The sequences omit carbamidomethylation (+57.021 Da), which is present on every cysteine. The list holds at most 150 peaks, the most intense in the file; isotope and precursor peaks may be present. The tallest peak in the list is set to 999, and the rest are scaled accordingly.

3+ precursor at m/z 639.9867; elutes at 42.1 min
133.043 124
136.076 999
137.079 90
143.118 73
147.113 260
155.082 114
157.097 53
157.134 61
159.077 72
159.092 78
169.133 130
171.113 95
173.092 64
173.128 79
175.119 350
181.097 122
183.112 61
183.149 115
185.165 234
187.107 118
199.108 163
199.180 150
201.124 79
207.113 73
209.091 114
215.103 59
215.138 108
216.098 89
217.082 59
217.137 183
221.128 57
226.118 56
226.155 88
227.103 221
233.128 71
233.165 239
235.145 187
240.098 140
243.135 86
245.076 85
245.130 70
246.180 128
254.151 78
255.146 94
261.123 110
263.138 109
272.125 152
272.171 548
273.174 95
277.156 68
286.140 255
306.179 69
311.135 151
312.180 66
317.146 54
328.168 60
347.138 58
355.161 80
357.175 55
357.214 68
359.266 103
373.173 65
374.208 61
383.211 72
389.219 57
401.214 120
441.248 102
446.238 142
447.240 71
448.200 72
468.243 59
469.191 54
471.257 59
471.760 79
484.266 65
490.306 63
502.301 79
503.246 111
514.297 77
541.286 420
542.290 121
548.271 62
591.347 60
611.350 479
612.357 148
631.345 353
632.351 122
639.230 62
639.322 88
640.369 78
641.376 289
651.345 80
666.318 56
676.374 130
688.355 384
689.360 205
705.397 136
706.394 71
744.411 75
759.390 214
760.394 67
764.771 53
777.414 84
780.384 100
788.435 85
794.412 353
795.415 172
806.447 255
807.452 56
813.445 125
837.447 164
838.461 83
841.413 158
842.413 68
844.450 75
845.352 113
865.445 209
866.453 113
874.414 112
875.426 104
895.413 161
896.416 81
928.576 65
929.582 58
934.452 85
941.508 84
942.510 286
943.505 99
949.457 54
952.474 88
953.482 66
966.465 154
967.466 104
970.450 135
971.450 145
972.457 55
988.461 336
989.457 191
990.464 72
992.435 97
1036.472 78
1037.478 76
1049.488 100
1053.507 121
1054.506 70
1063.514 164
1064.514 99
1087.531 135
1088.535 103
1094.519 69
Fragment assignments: 147.113 -> y1 +K, 246.180 -> y2 +V, 359.266 -> y3 +I, 490.306 -> y4 +M, 705.397 -> y6 +NT, 806.447 -> y7 +T, 1053.507 -> y9 +SC, 226.155 -> b2 +KP, 389.219 -> b3 +Y, 502.301 -> b4 +L, 631.345 -> b5 +E, 794.412 -> b6 +Y, 865.445 -> b7 +A, 952.474 -> b8 +S, 788.435 -> y7-H2O, 949.457 -> y8-NH3, 1036.472 -> y9-NH3, 837.447 -> a7, 317.146 -> internal TNT, 347.138 -> internal NTM, 374.208 -> internal PYL, 503.246 -> internal PYLE, 666.318 -> internal PYLEY, 133.043 -> imm. C(cam), 136.076 -> imm. Y, 137.079 -> imm. Y isotope, 632.351 -> b5 isotope, 706.394 -> y6 isotope, 795.415 -> b6 isotope, 807.452 -> y7 isotope, 866.453 -> b7 isotope, 953.482 -> b8 isotope, 1037.478 -> y9-NH3 isotope, 1054.506 -> y9 isotope
Interpretation: KPYLEYASCTNTMIVK (confidence 0.99)
Modifications: only the fixed ones | Molecular formula: C85H136N20O26S2 | Theoretical neutral mass: 1916.9376 Da | Mass error: +0.3 ppm | Explained intensity: 26% | Backbone bonds with an ion: 13 of 15 | Species: Ovis aries | Observed mass: 1916.938 Da | Peptide ends: one end was not made by the enzyme

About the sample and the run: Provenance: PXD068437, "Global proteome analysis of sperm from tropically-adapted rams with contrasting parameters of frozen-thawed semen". Sample from Ovis aries. Sample conditions: strain: hair sheep. The proteins had been digested by trypsin. Measured on Q Exactive Plus.